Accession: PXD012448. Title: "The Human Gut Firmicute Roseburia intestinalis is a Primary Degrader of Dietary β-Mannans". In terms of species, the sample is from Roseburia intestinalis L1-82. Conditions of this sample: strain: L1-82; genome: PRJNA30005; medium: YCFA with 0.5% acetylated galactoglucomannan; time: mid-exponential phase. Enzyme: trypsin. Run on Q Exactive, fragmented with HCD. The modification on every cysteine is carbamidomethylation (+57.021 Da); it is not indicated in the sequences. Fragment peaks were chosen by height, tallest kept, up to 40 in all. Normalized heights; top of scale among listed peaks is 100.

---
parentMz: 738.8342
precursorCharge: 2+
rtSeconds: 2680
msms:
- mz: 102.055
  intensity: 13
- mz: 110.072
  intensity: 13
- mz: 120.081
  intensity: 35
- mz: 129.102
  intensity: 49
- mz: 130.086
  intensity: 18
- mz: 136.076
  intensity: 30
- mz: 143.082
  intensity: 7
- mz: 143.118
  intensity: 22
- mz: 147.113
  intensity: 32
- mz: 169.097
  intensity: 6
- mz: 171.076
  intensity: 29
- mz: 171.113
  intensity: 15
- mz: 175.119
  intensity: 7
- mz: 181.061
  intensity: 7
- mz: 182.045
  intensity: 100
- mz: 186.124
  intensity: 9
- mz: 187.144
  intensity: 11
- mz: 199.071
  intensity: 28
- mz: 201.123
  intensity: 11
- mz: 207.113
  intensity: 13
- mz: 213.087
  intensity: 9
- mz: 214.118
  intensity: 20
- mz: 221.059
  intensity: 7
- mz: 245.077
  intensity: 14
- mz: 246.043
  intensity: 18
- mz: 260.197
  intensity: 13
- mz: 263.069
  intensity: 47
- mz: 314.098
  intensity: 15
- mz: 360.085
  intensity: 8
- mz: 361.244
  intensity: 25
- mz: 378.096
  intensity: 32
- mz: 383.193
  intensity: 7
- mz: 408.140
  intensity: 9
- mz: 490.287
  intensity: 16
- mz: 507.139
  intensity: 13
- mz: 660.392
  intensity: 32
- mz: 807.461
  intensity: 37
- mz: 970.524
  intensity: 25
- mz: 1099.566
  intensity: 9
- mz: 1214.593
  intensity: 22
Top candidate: DM[Oxidation]DEYFGLETLK
Match probability: 99%
Chemical formula: C65H97N13O24S | Calculated mass: 1475.6490 Da | Error: +3.3 ppm | Protein's organism: Roseburia intestinalis | Observed mass: 1475.654 Da | Order not shown by the fragments: D1-M2, G7-L8
Fragment ions: 102.055: immonium E | 120.081: immonium F | 129.102: y1-H2O | 130.086: y1-NH3 | 136.076: immonium Y | 143.118: int. GL-CO | 147.113: y1 | 171.113: int. GL | 199.071: b2-CH4SO | 245.077: int. DE | 260.197: y2 | 263.069: b2 | 314.098: b3-CH4SO | 360.085: b3-H2O | 361.244: y3 | 378.096: b3 | 408.140: int. DEY | 490.287: y4 | 507.139: b4 | 660.392: y6 | 807.461: y7 | 970.524: y8 | 1099.566: y9 | 1214.593: y10